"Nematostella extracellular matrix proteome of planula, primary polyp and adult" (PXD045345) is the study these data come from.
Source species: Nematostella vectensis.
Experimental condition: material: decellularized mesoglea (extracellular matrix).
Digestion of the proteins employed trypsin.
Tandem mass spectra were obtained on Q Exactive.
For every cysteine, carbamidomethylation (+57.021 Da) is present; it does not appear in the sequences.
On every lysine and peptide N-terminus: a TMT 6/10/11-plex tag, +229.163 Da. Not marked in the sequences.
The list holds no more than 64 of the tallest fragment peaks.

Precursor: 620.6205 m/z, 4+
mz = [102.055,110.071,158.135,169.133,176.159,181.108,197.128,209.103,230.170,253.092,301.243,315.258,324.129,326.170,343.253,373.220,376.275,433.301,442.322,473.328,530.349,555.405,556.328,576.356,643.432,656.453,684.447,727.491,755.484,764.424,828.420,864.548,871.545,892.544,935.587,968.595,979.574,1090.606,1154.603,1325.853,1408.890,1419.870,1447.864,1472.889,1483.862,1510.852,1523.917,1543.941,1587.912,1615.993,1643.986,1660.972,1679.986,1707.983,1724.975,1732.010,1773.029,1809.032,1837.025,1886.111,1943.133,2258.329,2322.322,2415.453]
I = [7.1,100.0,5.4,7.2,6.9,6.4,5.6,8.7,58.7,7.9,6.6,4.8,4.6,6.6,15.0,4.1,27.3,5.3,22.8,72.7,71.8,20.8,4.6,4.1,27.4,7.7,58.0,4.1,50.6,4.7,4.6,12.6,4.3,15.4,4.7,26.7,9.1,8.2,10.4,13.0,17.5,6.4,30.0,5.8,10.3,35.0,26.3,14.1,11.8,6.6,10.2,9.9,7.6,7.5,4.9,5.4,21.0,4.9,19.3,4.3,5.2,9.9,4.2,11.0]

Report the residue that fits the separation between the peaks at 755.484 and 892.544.
Subtraction gives 137.060, which matches the residue mass of histidine (H) (137.059).

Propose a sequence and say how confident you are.
LVLEAHDM[+15.9949]KPVELGPK (0.99)

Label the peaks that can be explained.
* 102.055 = immonium E
* 110.071 = immonium H
* 169.133 = PV-CO internal
* 181.108 = AH-CO internal
* 197.128 = PV internal
* 209.103 = AH internal
* 230.170 = intact tag
* 253.092 = HD internal
* 315.258 = a1
* 324.129 = AHD internal
* 326.170 = PVE internal
* 343.253 = b1
* 376.275 = y1
* 442.322 = b2
* 473.328 = y2
* 530.349 = y3
* 555.405 = b3
* 643.432 = y4
* 656.453 = a4
* 684.447 = b4
* 727.491 = a5
* 755.484 = b5
* 864.548 = a6
* 871.545 = y6
* 892.544 = b6
* 968.595 = y7
* 1090.606 = b8-CH4SO
* 1154.603 = b8
* 1325.853 = y8
* 1408.890 = y9-CH4SO
* 1447.864 = b9-CH4SO
* 1472.889 = y9
* 1523.917 = y10-CH4SO
* 1587.912 = y10
* 1643.986 = b11-CH4SO
* 1660.972 = y11-CH4SO
* 1679.986 = a11
* 1707.983 = b11
* 1724.975 = y11
* 1732.010 = y12-CH4SO
* 1773.029 = b12-CH4SO
* 1809.032 = a12
* 1837.025 = b12
* 1886.111 = b13-CH4SO
* 1943.133 = b14-CH4SO

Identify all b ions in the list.
b1, b2, b3, b4, b5, b6, b8, b11 and b12.

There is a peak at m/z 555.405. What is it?
The annotation at m/z 555.405 is b3, which stands for the first 3 residues (LVL), charge 1+.

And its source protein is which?
Histidine ammonia-lyase (NEMVEDRAFT_v1g160941, A7RNI1), residues 286 to 301.